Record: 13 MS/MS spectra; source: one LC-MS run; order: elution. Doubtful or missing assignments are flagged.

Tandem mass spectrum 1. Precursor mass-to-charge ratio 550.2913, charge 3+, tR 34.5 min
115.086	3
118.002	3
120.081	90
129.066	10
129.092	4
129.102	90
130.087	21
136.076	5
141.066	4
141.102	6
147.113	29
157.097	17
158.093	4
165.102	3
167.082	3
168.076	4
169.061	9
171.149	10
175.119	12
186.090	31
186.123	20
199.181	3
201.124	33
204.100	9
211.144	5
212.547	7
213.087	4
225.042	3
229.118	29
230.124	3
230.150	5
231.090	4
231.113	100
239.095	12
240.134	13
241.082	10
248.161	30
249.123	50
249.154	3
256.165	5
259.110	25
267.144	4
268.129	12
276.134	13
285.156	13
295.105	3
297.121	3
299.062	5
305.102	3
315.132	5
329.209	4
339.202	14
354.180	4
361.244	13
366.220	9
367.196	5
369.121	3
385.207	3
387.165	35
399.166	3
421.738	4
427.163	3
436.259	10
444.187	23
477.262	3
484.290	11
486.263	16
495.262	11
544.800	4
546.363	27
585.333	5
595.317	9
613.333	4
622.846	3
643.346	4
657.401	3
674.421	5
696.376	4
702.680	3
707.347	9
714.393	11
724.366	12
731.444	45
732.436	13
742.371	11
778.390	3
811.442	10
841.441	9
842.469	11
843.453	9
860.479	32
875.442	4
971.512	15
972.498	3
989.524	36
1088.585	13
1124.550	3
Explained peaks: 147.113 y1 +K | 248.161 y2 +T | 546.363 y5 +GK(me)V | 674.421 y6 +Q | 731.444 y7 +G | 366.220 y7++ | 860.479 y8 +E | 989.524 y9 +E | 495.262 y9++ | 1088.585 y10 +V | 544.800 y10++ | 622.846 y12++ +GV | 129.102 y1-H2O | 130.087 y1-NH3 | 230.150 y2-H2O | 657.401 y6-NH3 | 842.469 y8-H2O | 843.453 y8-NH3 | 421.738 y8-H2O++ | 971.512 y9-H2O | 972.498 y9-NH3 | 486.263 y9-H2O++ | 585.333 y11-H2O++ | 259.110 b2-H2O | 387.165 b3-H2O | 444.187 b4-H2O | 249.123 a2 | 157.097 int. GV | 201.124 int. VT | 229.118 int. VE | 256.165 int. GVV | 276.134 int. FQ | 285.156 int. QGV | 297.121 int. EGQ-H2O | 315.132 int. EGQ | 385.207 int. GVVE | 120.081 imm F
Best hit: EFQGVVEEGQGK(me)VTK, 0.50; something unlisted, 0.50

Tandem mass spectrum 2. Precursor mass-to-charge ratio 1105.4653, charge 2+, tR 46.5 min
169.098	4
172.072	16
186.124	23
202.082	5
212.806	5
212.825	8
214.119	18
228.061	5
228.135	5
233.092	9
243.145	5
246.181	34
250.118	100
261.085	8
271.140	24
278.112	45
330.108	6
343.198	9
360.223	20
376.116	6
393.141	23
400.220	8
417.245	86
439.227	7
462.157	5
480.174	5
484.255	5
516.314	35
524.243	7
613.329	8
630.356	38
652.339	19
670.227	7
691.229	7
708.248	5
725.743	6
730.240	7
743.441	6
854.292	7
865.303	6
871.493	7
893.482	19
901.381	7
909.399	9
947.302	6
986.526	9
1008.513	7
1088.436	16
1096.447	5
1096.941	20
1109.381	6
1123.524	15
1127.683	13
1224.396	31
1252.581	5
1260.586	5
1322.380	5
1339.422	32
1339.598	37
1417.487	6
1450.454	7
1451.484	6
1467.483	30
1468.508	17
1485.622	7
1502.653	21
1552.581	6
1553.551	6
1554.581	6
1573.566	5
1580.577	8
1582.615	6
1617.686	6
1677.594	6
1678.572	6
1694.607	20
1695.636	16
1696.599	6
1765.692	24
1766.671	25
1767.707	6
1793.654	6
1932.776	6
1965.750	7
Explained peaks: 246.181 y2 +VK | 360.223 y3 +N | 417.245 y4 +G | 516.314 y5 +V | 630.356 y6 +N | 743.441 y7 +I | 871.493 y8 +Q | 986.526 y9 +D | 1123.524 y10 +D(na) | 1252.581 y11 +E | 1339.598 y12 +S | 1502.653 y13 +Y | 909.399 y16++ +SNN | 278.112 b2 +NY | 393.141 b3 +D | 480.174 b4 +S | 708.248 b6 +NN | 1224.396 b10 | 1339.422 b11 +D | 1467.483 b12 +Q | 1580.577 b13 +I | 1694.607 b14 +N | 1793.654 b15 +V | 343.198 y3-NH3 | 400.220 y4-NH3 | 613.329 y6-NH3 | 1485.622 y13-NH3 | 261.085 b2-NH3 | 376.116 b3-NH3 | 462.157 b4-H2O | 691.229 b6-NH3 | 854.292 b7-NH3 | 1322.380 b11-NH3 | 1450.454 b12-NH3 | 1677.594 b14-NH3 | 250.118 a2 | 1552.581 a13 | 1765.692 a15 | 1096.447 precursor-H2O++ | 1096.941 precursor-NH3++ | 172.072 int. GN | 186.124 int. NV-CO | 202.082 int. SN | 214.119 int. NV | 228.135 int. IN | 271.140 int. NVG
Best hit: NYDSNNYSEDDQINVGNVK and a sodium ion in place of a proton (+21.982 Da), position not fixed by the fragments, 0.90

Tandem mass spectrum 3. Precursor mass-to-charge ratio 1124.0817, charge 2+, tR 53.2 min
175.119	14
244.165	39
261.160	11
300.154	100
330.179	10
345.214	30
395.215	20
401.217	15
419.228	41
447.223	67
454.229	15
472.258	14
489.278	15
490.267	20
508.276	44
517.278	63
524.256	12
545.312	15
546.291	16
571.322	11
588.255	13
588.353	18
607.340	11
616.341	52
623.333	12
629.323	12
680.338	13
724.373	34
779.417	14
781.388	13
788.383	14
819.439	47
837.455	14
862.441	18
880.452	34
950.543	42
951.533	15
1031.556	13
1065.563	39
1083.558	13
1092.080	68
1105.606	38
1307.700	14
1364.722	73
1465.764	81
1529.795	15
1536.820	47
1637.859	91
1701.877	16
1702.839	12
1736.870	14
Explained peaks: -
Best hit: no confident match

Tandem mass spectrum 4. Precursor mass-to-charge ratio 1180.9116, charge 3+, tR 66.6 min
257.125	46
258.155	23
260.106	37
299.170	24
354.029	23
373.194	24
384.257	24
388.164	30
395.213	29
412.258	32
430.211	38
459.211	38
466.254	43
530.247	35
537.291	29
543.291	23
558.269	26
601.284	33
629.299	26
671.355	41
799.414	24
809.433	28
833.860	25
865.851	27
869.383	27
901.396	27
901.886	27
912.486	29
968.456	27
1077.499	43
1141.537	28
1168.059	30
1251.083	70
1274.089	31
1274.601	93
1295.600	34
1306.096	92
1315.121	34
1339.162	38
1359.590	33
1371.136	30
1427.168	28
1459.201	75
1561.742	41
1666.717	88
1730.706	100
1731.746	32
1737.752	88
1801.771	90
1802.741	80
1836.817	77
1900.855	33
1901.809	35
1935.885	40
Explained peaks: 459.211 y3 +HM(ox)R | 530.247 y4 +A | 601.284 y5 +A | 1141.537 y10 | 1359.590 y12 +SM | 1730.706 y16 | 1801.771 y17 +A | 901.396 y17++ | 1900.855 y18 +V | 1371.136 y27++ | 412.258 b5 | 543.291 b6 +M | 671.355 b7 +Q | 799.414 b8 +Q | 912.486 b9 +I | 258.155 y2-CH4SO | 395.213 y3-CH4SO | 466.254 y4-CH4SO | 537.291 y5-CH4SO | 1306.096 y26-NH3++ | 1339.162 y27-CH4SO++ | 388.164 int. MQQ | 430.211 int. LGMQ
Best hit: AVALGMQQIQTGAASIVVAGGQESMSQSTHAAHM(ox)R selected as M+1, 0.65; AVALGMQQIQTGAASIVVAGGQESMSQSTHAAH(ox)MR selected as M+1, 0.15; AVALGMQQIQTGAASIVVAGGQ(deam)ESMSQSTHAAHM(ox)R, 0.05; something unlisted, 0.15

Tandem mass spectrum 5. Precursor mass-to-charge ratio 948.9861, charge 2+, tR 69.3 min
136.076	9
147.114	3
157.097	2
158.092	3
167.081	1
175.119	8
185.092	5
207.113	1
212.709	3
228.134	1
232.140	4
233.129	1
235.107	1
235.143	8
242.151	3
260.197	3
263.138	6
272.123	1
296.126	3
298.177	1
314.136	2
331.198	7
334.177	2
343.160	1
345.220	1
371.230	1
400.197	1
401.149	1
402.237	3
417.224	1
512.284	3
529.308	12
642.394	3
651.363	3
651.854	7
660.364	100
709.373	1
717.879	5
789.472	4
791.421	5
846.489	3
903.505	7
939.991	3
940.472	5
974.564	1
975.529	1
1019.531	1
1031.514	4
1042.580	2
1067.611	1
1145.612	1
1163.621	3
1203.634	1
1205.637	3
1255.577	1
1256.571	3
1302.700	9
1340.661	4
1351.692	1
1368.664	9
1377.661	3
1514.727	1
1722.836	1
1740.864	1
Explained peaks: 175.119 y1 +R | 232.140 y2 +G | 345.220 y3 +I | 529.308 y5 +PS | 642.394 y6 +L | 903.505 y8 +NF | 660.364 y11++ +P(ox)FR | 717.879 y12++ +D | 263.138 b2 +VY | 334.177 b3 +A | 1255.577 b10 | 1368.664 b11 +L | 1722.836 b15 | 158.092 y1-NH3 | 512.284 y5-NH3 | 1042.580 y9-NH3 | 1302.700 y11-NH3 | 651.363 y11-H2O++ | 651.854 y11-NH3++ | 709.373 y12-NH3++ | 235.143 a2 | 1340.661 a11 | 940.472 precursor-NH3++ | 157.097 int. PS-CO | 167.081 int. PS-H2O | 185.092 int. PS | 207.113 int. YA-CO | 235.107 int. YA | 298.177 int. LPS | 417.224 int. P(ox)FR | 791.421 int. P(ox)FRNFL | 136.076 imm Y
Best hit: VYAEDP(ox)FRNFLPSIGR, 0.70; something unlisted, 0.30

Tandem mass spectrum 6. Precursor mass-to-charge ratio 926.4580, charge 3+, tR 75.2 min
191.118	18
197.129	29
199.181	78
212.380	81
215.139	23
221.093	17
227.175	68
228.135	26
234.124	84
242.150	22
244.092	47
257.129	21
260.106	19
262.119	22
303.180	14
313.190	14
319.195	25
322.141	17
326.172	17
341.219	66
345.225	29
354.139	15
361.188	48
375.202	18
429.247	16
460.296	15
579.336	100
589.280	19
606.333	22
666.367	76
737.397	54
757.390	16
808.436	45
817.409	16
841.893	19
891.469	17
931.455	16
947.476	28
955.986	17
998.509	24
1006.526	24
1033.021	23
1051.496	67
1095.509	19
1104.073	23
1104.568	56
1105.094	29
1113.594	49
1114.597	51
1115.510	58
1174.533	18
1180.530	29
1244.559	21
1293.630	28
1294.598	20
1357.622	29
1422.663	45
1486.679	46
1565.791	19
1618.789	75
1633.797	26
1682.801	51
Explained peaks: 345.225 y3 +GIR | 579.336 y5 +PH | 666.367 y6 +S | 737.397 y7 +A | 808.436 y8 +A | 1115.510 y10 +C(cam)M(ox) | 1244.559 y11 +E | 1357.622 y12 +L | 1486.679 y13 +E | 1682.801 y15 +PV | 841.893 y15++ | 1095.509 y20++ | 227.175 b2 +IL | 341.219 b3 +N | 1293.630 y12-CH4SO | 891.469 b8-NH3 | 199.181 a2 | 322.141 int. TGY | 326.172 int. EPV | 361.188 int. NFV | 375.202 int. LNF
Best hit: ILNFVTGYGEPVELEC(cam)M(ox)AASPHGIR selected as M+1, 0.99

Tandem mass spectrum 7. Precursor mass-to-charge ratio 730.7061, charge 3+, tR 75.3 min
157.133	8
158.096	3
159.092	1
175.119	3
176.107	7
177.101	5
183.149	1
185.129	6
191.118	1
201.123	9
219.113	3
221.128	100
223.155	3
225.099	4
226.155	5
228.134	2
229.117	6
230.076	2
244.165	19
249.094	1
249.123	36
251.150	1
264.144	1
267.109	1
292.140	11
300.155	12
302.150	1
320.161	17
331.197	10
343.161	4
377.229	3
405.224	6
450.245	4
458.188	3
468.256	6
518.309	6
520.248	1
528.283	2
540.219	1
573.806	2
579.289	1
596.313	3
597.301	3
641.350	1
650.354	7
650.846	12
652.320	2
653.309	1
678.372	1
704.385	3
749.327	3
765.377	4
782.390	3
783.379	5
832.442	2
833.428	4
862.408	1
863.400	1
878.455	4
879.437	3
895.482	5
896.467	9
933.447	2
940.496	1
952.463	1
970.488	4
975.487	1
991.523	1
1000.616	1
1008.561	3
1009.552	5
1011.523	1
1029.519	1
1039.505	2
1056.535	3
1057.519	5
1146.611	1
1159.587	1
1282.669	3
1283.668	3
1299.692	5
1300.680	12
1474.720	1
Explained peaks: 244.165 y2 +PK | 331.197 y3 +S | 468.256 y4 +H | 597.301 y5 +Q(deam) | 783.379 y6 +W | 896.467 y7 +L | 1009.552 y8 +I | 1146.611 y9 +H | 573.806 y9++ | 1300.680 y11 +PG | 650.846 y11++ | 765.377 y13++ +ND | 879.437 y15++ +DL | 249.123 b2 +TF | 320.161 b3 +A | 226.155 y2-H2O | 450.245 y4-H2O | 579.289 y5-H2O | 878.455 y7-H2O | 1282.669 y11-H2O | 1283.668 y11-NH3 | 302.150 b3-H2O | 221.128 a2 | 157.133 int. AL-CO | 185.129 int. AL | 191.118 int. FA-CO | 201.123 int. LD-CO | 219.113 int. FA | 223.155 int. HI-CO | 225.099 int. HS | 228.134 int. LN | 229.117 int. LD | 230.076 int. ND | 251.150 int. HI | 267.109 int. Q(deam)H | 292.140 int. PGH | 300.155 int. ALD | 343.161 int. DLN | 405.224 int. PGHI | 458.188 int. DLND | 518.309 int. PGHIL | 540.219 int. WQ(deam)HS | 704.385 int. PGHILW | 159.092 imm W
Best hit: TFALDLNDPGHILWQ(deam)HSPK, 0.95

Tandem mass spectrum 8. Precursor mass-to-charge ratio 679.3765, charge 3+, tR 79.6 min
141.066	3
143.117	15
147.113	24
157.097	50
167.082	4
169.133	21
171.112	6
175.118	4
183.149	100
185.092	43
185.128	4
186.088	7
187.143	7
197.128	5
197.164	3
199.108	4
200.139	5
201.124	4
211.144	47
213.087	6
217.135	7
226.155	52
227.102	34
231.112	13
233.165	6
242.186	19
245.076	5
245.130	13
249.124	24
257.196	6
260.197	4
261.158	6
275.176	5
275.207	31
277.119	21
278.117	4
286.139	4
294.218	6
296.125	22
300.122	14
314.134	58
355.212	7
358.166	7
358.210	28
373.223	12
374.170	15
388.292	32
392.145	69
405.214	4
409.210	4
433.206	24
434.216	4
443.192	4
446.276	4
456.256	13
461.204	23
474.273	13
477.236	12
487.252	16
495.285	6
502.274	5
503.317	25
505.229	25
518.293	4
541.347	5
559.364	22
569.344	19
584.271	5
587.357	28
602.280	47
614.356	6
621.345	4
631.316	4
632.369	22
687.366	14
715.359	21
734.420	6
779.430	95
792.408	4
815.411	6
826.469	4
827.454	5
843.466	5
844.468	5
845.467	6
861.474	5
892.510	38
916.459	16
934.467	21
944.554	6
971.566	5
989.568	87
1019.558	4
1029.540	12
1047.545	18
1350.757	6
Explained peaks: -
Best hit: unassigned

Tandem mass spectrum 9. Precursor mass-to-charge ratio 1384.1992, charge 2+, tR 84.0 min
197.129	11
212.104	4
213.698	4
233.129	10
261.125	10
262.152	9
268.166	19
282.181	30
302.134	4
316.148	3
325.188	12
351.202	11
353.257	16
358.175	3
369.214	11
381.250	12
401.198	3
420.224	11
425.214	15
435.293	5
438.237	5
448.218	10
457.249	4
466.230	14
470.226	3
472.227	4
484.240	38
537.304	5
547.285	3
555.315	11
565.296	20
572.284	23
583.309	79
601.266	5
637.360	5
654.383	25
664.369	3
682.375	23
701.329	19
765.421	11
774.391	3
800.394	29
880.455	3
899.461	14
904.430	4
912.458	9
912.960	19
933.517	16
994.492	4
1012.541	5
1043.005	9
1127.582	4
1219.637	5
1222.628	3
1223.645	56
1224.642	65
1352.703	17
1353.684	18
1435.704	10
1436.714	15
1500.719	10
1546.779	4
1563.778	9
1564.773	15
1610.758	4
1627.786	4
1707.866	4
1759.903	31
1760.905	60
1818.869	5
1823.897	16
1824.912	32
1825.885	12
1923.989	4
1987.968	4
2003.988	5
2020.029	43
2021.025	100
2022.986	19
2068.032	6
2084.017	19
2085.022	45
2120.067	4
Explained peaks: 262.152 y2 +SR | 425.214 y3 +Y | 572.284 y4 +F | 701.329 y5 +E | 800.394 y6 +V | 899.461 y7 +V | 1012.541 y8 +L | 1127.582 y9 +N(deam) | 1224.642 y10 +P | 1353.684 y11 +E | 1500.719 y12 +M(ox) | 1824.912 y15 +PVQ | 912.960 y15++ | 1987.968 y16 +Y | 994.492 y16++ | 2085.022 y17 +P | 1043.005 y17++ | 197.129 b2 +VP | 268.166 b3 +A | 381.250 b4 +L | 583.309 b6 +SD | 682.375 b7 +V | 1436.714 y12-CH4SO | 1564.773 y13-CH4SO | 1610.758 y13-H2O | 904.430 y15-NH3++ | 2120.067 y18-CH4SO | 565.296 b6-H2O | 664.369 b7-H2O | 353.257 a4 | 555.315 a6 | 654.383 a7 | 282.181 int. PAL | 302.134 int. SDV | 325.188 int. PVQ | 358.175 int. PYP | 369.214 int. PALS | 457.249 int. VPYP | 472.227 int. PVQM(ox) | 484.240 int. PALSD | 601.266 int. PVQM(ox)E
Best hit: VPALSDVPYPVQM(ox)EPN(deam)LVVEFYSR selected as M+1, 0.65; VPALSDVPYPVQM(ox)EPNLVVEFYSR selected as M+2, 0.25
A deamidated peptide is hard to tell from a heavier isotope of the unmodified one.

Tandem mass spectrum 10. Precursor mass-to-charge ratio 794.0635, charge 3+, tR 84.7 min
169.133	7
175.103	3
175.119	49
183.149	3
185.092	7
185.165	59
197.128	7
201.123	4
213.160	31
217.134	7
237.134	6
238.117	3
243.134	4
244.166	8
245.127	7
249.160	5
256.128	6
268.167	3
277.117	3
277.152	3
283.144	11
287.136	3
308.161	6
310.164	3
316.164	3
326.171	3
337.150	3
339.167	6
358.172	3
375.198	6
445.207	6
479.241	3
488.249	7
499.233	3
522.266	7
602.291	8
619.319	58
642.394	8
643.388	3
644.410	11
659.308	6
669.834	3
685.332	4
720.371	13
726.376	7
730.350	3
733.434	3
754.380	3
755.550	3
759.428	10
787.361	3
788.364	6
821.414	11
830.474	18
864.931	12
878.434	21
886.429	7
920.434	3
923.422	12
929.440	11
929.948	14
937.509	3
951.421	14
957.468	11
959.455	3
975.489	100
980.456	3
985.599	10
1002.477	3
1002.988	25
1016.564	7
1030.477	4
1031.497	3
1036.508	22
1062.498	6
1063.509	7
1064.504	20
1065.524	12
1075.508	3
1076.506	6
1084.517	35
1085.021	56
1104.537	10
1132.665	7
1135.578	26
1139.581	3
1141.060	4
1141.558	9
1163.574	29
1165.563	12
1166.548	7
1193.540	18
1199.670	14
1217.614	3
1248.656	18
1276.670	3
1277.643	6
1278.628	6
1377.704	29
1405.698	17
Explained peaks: 175.119 y1 +R | 375.198 y3 +AE | 522.266 y4 +F | 619.319 y5 +P | 310.164 y5++ | 720.371 y6 +T | 821.414 y7 +T | 878.434 y8 +G | 975.489 y9 +P | 488.249 y9++ | 1104.537 y10 +E | 1217.614 y11 +I | 1002.988 y17++ | 1084.517 y18++ +Y | 1141.060 y19++ +L | 213.160 b2 +VL | 788.364 b6 | 951.421 b7 +Y | 1064.504 b8 +I | 1163.574 b9 +V | 1405.698 b11 +IE | 287.136 y2-NH3 | 358.172 y3-NH3 | 602.291 y5-NH3 | 479.241 y9-H2O++ | 1075.508 y18-H2O++ | 185.165 a2 | 923.422 a7 | 1036.508 a8 | 1135.578 a9 | 1377.704 a11 | 217.134 int. PF-CO | 238.117 int. PGT-H2O | 243.134 int. IE | 245.127 int. PF | 249.160 int. LY-CO | 256.128 int. PGT | 277.152 int. LY | 316.164 int. PFA | 445.207 int. PFAE | 1085.021 y18++ isotope | 1141.558 y19++ isotope
Best hit: VLYFENYIVIEPGTTPFAER with a sodium ion in place of a proton (+21.982 Da) (unlocalised), 0.90

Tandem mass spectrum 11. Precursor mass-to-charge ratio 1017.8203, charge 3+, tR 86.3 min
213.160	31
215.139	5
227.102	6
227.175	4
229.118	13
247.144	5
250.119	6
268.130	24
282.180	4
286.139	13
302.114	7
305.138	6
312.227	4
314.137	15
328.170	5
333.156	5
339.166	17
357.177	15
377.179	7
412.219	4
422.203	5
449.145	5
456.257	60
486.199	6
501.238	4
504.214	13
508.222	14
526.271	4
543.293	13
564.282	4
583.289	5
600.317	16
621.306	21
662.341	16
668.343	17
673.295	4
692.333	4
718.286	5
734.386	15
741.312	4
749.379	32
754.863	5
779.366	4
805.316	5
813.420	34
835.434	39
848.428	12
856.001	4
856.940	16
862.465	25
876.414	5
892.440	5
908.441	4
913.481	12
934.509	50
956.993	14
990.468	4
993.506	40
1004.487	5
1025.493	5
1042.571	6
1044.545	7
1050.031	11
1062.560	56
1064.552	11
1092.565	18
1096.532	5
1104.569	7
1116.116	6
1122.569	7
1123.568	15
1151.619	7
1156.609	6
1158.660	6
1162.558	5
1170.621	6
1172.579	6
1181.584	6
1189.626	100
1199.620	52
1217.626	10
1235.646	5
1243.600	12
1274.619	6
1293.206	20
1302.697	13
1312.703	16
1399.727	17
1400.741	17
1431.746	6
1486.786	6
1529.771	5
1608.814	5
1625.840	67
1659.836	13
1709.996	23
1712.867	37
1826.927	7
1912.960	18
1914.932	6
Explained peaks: 377.179 y3 +SDR | 508.222 y4 +M | 621.306 y5 +L | 734.386 y6 +I | 835.434 y7 +T | 934.509 y8 +V | 1062.560 y9 +Q | 1199.620 y10 +H | 600.317 y10++ | 1312.703 y11 +L | 1399.727 y12 +S | 1625.840 y14 +PE | 813.420 y14++ | 1712.867 y15 +S | 856.940 y15++ | 913.481 y16++ +L | 1912.960 y17 +S | 956.993 y17++ | 1050.031 y18++ +W | 1123.568 y19++ +F | 286.139 b3 +SPT | 357.177 b4 +A | 504.214 b5 +M(ox) | 805.316 b7 +WD | 1044.545 y9-H2O | 1608.814 y14-NH3 | 848.428 y15-NH3++ | 1172.579 y20-NH3++ | 268.130 b3-H2O | 339.166 b4-H2O | 486.199 b5-H2O | 215.139 int. TI | 227.102 int. PE | 227.175 int. IL | 302.114 int. WD | 314.137 int. SPE | 564.282 int. PESLH | 692.333 int. PESLHQ | 718.286 int. PTAM(ox)WD | 1400.741 y12 isotope
Best hit: SPTAM(ox)WDFWSLSPESLHQVTILMSDR selected as M+1, 0.99

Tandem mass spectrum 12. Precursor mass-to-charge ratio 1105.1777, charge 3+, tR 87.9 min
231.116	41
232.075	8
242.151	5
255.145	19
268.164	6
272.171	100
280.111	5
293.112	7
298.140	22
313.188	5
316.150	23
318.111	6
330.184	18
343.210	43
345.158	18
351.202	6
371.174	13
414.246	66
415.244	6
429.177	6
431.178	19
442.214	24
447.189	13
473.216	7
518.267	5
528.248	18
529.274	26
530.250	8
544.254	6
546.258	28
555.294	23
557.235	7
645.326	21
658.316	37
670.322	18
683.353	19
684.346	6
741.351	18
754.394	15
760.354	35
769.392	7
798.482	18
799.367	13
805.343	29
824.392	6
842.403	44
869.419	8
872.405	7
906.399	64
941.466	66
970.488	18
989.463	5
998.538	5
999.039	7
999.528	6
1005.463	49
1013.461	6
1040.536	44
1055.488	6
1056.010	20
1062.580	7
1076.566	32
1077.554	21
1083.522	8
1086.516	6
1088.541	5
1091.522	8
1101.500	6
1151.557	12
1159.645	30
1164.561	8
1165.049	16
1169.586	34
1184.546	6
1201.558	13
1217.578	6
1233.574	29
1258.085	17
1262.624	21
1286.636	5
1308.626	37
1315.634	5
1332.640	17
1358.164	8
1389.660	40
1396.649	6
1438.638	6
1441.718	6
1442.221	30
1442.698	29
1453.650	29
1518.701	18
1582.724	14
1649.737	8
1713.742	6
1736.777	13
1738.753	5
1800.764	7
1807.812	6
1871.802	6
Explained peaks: 272.171 y2 +PR | 343.210 y3 +A | 414.246 y4 +A | 529.274 y5 +D | 658.316 y6 +E | 805.343 y7 +M(ox) | 906.399 y8 +T | 1005.463 y9 +V | 1233.574 y11 +EV | 1396.649 y12 +Y | 1453.650 y13 +G | 1582.724 y14 +E | 1713.742 y15 +M | 231.116 b2 +VM | 330.184 b3 +V | 546.258 b5 +SE | 255.145 y2-NH3 | 741.351 y7-CH4SO | 842.403 y8-CH4SO | 941.466 y9-CH4SO | 1040.536 y10-CH4SO | 1086.516 y10-H2O | 544.254 y10-NH3++ | 1169.586 y11-CH4SO | 1332.640 y12-CH4SO | 1389.660 y13-CH4SO | 1518.701 y14-CH4SO | 1649.737 y15-CH4SO | 528.248 b5-H2O | 518.267 a5 | 298.140 int. VSE-H2O | 316.150 int. VSE | 318.111 int. MEG | 345.158 int. IC(cam)A | 371.174 int. PIC(cam) | 442.214 int. PIC(cam)A | 447.189 int. MVSE | 555.294 int. PIC(cam)AL
Best hit: VMVSEIDPIC(cam)ALQ(deam)AAMEGYEVVTM(ox)EDAAPR selected as M+1, 0.70; VMVSEIDPIC(cam)ALQAAMEGYEVVTM(ox)EDAAPR selected as M+2, 0.20
A deamidated peptide is hard to tell from a heavier isotope of the unmodified one.

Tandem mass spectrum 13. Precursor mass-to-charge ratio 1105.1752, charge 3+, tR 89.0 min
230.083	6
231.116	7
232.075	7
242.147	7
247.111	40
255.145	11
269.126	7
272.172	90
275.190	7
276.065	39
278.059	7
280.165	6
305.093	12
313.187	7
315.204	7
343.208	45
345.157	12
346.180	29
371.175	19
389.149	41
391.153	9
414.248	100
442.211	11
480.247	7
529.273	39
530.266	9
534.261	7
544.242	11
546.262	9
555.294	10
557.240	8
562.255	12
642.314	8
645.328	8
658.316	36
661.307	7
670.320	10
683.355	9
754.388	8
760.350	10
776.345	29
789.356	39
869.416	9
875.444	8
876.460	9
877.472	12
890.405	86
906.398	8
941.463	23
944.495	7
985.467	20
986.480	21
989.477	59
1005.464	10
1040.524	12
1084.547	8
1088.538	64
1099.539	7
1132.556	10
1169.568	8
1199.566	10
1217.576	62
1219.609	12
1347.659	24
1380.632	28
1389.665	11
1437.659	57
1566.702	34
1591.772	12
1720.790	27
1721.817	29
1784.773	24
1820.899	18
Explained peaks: 272.172 y2 +PR | 343.208 y3 +A | 414.248 y4 +A | 529.273 y5 +D | 658.316 y6 +E | 789.356 y7 +M | 890.405 y8 +T | 989.477 y9 +V | 1088.538 y10 +V | 1217.576 y11 +E | 1380.632 y12 +Y | 1437.659 y13 +G | 1566.702 y14 +E | 247.111 b2 +VM(ox) | 346.180 b3 +V | 562.255 b5 +SE | 255.145 y2-NH3 | 1199.566 y11-H2O | 544.242 b5-H2O | 869.416 b8-H2O | 534.261 a5 | 232.075 int. C(cam)A | 313.187 int. ALQ | 345.157 int. IC(cam)A | 371.175 int. PIC(cam) | 389.149 int. AMEG | 442.211 int. PIC(cam)A | 555.294 int. PIC(cam)AL | 683.355 int. PIC(cam)ALQ
Best hit: VM(ox)VSEIDPIC(cam)ALQAAMEGYEVVTMEDAAPR selected as M+2, 0.90

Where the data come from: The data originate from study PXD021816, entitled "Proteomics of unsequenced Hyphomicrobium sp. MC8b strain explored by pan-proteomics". The analysed material came from Hyphomicrobium sp. MC8b. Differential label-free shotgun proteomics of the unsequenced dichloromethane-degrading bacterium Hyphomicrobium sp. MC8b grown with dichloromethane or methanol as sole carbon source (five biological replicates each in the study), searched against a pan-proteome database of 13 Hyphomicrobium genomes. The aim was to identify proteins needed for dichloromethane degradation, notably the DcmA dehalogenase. Sample conditions: strain: MC8b; material: cells; medium: mineral minimal medium; time: exponential phase; genome: PRJEB40967. Cleavage enzyme: trypsin. Spectra were acquired on Q Exactive HF.